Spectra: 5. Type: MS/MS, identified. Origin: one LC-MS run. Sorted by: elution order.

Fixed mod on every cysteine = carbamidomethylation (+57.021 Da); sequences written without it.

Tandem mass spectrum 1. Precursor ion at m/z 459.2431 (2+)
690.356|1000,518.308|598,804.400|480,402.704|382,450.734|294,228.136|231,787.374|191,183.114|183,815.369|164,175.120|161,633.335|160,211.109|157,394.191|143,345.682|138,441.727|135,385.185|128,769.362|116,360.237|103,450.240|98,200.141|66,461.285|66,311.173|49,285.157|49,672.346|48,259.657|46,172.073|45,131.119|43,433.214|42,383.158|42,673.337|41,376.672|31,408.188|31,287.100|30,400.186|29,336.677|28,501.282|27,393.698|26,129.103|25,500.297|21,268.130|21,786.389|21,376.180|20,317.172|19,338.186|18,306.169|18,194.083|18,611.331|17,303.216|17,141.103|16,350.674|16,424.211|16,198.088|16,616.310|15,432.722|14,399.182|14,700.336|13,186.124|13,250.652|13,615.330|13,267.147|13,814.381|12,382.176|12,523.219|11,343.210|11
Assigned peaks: y1 +R = 175.120 | y2 +K = 303.216 | y3 +G = 360.237 | y4 +T = 461.285 | y5 +G = 518.308 | y5^2 = 259.657 | y6 +D = 633.335 | y6^2 = 317.172 | y7 +G = 690.356 | y7^2 = 345.682 | y8 +N = 804.400 | y8^2 = 402.704 | b2 +LN = 228.136 | b3 +G = 285.157 | b4 +D = 400.186 | y3-NH3 = 343.210 | y5-H2O = 500.297 | y5-NH3 = 501.282 | y5-H2O^2 = 250.652 | y6-H2O = 615.330 | y6-NH3 = 616.310 | y7-H2O = 672.346 | y7-H2O^2 = 336.677 | y8-H2O = 786.389 | y8-NH3 = 787.374 | y8-H2O^2 = 393.698 | y8-NH3^2 = 394.191 | b2-NH3 = 211.109 | b3-H2O = 267.147 | b3-NH3 = 268.130 | b4-H2O = 382.176 | b4-NH3 = 383.158 | a2 = 200.141 | prec-H2O^2 = 450.240 | prec-NH3^2 = 450.734 | internal-NG = 172.073 | internal-GK = 186.124 | internal-NGD = 287.100
Candidate peptides:
1. LNGDGTGKR (fairly confident)
Theoretical neutral mass: 916.4726 Da | Order not fixed by the main ion series: none

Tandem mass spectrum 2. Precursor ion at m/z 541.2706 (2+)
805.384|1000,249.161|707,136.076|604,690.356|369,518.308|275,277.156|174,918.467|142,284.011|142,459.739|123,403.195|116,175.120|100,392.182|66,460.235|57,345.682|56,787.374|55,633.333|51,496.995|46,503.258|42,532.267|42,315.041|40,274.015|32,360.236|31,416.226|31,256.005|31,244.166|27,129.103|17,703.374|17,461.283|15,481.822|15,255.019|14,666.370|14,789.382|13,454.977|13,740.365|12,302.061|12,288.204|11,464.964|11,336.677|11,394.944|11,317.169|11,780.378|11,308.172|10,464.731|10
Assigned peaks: y1 +R = 175.120 | y3 +GK = 360.236 | y4 +T = 461.283 | y5 +G = 518.308 | y6 +D = 633.333 | y6^2 = 317.169 | y7 +G = 690.356 | y7^2 = 345.682 | y8 +N(+0.98) = 805.384 | y8^2 = 403.195 | y9 +L = 918.467 | y9^2 = 459.739 | b2 +YL = 277.156 | b3 +N(+0.98) = 392.182 | y7-H2O^2 = 336.677 | y8-H2O = 787.374 | a2 = 249.161 | prec-H2O^2 = 532.267 | immonium Y = 136.076
Candidate peptides:
1. YLN(+0.98)GDGTGKR (confident)
Theoretical neutral mass: 1080.5200 Da | Order not fixed by the main ion series: G8-K9

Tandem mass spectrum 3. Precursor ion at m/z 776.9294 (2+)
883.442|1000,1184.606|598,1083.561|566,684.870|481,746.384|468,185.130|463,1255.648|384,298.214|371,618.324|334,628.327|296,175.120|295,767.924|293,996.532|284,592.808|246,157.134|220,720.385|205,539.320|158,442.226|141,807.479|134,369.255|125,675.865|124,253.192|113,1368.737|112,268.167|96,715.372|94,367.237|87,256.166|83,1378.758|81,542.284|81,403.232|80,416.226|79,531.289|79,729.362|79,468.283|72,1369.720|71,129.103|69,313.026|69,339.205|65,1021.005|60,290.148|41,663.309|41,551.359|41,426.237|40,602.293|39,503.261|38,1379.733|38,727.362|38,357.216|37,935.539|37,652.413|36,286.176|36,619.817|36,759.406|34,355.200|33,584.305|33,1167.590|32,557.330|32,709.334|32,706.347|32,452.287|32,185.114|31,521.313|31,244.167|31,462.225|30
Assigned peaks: y1 +R = 175.120 | y2 +D = 290.148 | y3 +L = 403.232 | y4 +Q = 531.289 | y5 +S = 618.324 | y6 +Q = 746.384 | y7 +H = 883.442 | y7^2 = 442.226 | y8 +I = 996.532 | y9 +S = 1083.561 | y9^2 = 542.284 | y10 +T = 1184.606 | y10^2 = 592.808 | y11 +A = 1255.648 | y11^2 = 628.327 | y12 +L = 1368.737 | y12^2 = 684.870 | y13^2 +A = 720.385 | b2 +LA = 185.130 | b3 +L = 298.214 | b4 +A = 369.255 | b6 +TS = 557.330 | b8 +IH = 807.479 | b9 +Q = 935.539 | y6-NH3 = 729.362 | y10-NH3 = 1167.590 | y11-NH3^2 = 619.817 | y12-H2O^2 = 675.865 | b5-H2O = 452.287 | b6-H2O = 539.320 | b7-H2O = 652.413 | a2 = 157.134 | prec-H2O^2 = 767.924 | internal-ALA = 256.166 | internal-LAT-H2O = 268.167 | internal-LAT = 286.176 | internal-ALAT = 357.216
Candidate peptides:
1. LALATSIHQSQLDR (confident)
Theoretical neutral mass: 1551.8369 Da | Order not fixed by the main ion series: none

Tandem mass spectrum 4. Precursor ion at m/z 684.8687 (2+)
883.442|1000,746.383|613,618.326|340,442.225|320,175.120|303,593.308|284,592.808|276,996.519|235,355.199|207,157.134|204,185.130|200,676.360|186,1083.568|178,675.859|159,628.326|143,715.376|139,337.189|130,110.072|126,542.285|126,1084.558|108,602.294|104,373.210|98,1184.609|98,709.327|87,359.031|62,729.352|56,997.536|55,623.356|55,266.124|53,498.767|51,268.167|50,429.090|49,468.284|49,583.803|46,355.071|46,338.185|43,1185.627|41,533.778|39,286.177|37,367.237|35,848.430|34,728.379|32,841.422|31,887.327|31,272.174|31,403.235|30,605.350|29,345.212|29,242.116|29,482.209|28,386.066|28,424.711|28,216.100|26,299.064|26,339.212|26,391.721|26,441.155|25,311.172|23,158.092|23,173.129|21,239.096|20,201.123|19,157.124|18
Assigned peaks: y1 +R = 175.120 | y3 +LD = 403.235 | y5 +SQ = 618.326 | y6 +Q = 746.383 | y7 +H = 883.442 | y7^2 = 442.225 | y8 +I = 996.519 | y8^2 = 498.767 | y9 +S = 1083.568 | y9^2 = 542.285 | y10 +T = 1184.609 | y10^2 = 592.808 | y11^2 +A = 628.326 | b2 +LA = 185.130 | b3 +T = 286.177 | b4 +S = 373.210 | b6 +IH = 623.356 | y1-NH3 = 158.092 | y6-H2O = 728.379 | y6-NH3 = 729.352 | y10-H2O^2 = 583.803 | b3-H2O = 268.167 | b4-H2O = 355.199 | b5-H2O = 468.284 | b6-H2O = 605.350 | a2 = 157.134 | prec-H2O^2 = 675.859 | prec-NH3^2 = 676.360 | internal-SI-CO = 173.129 | internal-SI = 201.123 | internal-QS = 216.100 | internal-HQ = 266.124 | internal-SIH = 338.185 | immonium H = 110.072 | y10^2 iso1 = 593.308
Candidate peptides:
1. LATSIHQSQLDR (confident)
Theoretical neutral mass: 1367.7157 Da | Order not fixed by the main ion series: S8-Q9, L10-D11

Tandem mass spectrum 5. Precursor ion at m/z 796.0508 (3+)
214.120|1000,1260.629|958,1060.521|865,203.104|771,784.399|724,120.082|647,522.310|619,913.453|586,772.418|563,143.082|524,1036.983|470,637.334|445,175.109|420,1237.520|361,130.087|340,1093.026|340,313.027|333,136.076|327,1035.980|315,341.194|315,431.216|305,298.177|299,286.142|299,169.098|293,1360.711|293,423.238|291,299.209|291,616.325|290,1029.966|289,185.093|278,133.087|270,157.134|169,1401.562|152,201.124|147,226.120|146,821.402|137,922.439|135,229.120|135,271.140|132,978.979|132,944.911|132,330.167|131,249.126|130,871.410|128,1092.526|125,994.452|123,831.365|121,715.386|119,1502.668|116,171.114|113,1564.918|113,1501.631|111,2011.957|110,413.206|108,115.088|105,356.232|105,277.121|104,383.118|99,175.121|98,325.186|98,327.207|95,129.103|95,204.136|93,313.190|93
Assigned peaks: y1 +R = 175.121 | y3 +FT = 423.238 | y4 +V = 522.310 | y5 +D = 637.334 | y6 +F = 784.399 | y7 +E = 913.453 | y8 +F = 1060.521 | y10 +SI = 1260.629 | internal-DLT = 330.167 | immonium F = 120.082
Candidate peptides:
1. (+42.01)-TIDLTCSGHVSIFEFDVFTR (fairly confident)
Theoretical neutral mass: 2385.1311 Da | Order not fixed by the main ion series: T1-V10, S11-I12, F18-T19

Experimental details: organism=Homo sapiens. Fragmentation used: HCD.